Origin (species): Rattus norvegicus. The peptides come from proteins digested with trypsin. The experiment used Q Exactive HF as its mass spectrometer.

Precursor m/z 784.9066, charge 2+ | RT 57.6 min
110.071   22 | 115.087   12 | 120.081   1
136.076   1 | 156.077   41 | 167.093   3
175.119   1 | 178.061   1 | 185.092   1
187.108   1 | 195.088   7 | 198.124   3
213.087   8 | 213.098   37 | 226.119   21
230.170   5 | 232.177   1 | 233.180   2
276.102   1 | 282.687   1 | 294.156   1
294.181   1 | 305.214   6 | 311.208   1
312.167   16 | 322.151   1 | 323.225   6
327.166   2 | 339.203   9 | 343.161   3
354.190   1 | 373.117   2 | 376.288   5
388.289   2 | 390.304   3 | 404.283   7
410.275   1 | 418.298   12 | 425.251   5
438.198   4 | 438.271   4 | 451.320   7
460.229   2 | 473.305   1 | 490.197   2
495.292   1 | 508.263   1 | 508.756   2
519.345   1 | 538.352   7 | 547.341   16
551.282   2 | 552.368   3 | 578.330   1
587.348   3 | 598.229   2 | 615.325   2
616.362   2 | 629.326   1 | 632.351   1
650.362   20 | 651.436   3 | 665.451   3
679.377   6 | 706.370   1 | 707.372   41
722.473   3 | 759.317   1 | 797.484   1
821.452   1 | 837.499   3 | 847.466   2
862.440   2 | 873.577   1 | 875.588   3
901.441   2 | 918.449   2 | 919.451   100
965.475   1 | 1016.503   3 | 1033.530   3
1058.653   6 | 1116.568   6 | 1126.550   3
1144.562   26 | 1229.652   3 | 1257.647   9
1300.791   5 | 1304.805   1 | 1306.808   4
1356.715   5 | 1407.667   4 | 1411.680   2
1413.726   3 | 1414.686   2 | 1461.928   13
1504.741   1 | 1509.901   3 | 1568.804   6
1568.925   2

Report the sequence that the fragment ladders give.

Given a precursor m/z of 784.9066 and a charge of 2+, the neutral mass equals 1567.799 Da.

y series, C-terminal residue first, counted from water plus a proton (19.018):
y1 156.077: +137.059 = H
y2 213.098: +57.021 = G
y3 312.167: +99.069 = V
y4 425.251: +113.084 = L/I
y6 650.362: +225.111 = a mass that would fit P + Q
y8 862.440: +212.078 = a mass that would fit D + P
MH+ exceeds the last y ion by 706.37, corresponding to a gap, not read here

Series: b; read from: N-terminus; start: a proton (1.007):
b1 418.298: +417.291 = L/I with the terminal +304.21
b2 547.341: +129.043 = E
b3 707.372: +160.031 = C(+57.02)
b5 919.451: +212.079 = a mass that would fit D + P
b6 1016.503: +97.052 = P
b7 1144.562: +128.059 = Q
b8 1257.647: +113.085 = L/I
b9 1356.715: +99.068 = V
b10 1413.726: +57.011 = G
Remaining mass between the last b ion and MH+ - H2O: 137.07 = H

Putting the steps together: (+304.21)-LEC(+57.02)[gap 212.079]PQLVGH. This is not a full sequence. Each L may be isoleucine.

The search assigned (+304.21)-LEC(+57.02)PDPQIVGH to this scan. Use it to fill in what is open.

PD accounts for the 212.079 gap (calc. 212.080).
Peptide mass: 1567.799 Da (calculated).

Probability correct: 99%
Interpreted peaks: 110.07 is immonium H | 156.08 is y_1 | 185.09 is PD-28 internal | 195.09 is y_2-18 | 198.12 is PQ-28 internal | 213.09 is PD internal | 213.10 is y_2 | 226.12 is PQ internal | 294.16 is y_3-18 | 305.21 is tag ion | 312.17 is y_3 | 339.20 is PQI internal | 373.12 is C(+57.02)PD internal | 390.30 is a_1 | 418.30 is b_1 | 425.25 is y_4 | 438.20 is PDPQ internal | 438.27 is PQIV internal | 495.29 is PQIVG internal | 519.35 is a_2 | 547.34 is b_2 | 551.28 is PDPQI internal | 650.36 is y_6 | 679.38 is a_3 | 707.37 is b_3 | 862.44 is y_8 | 901.44 is b_5-18 | 919.45 is b_5 | 1016.50 is b_6 | 1116.57 is a_7 | 1126.55 is b_7-18 | 1144.56 is b_7 | 1229.65 is a_8 | 1257.65 is b_8 | 1356.72 is b_9 | 1413.73 is b_10 | 1568.80 is p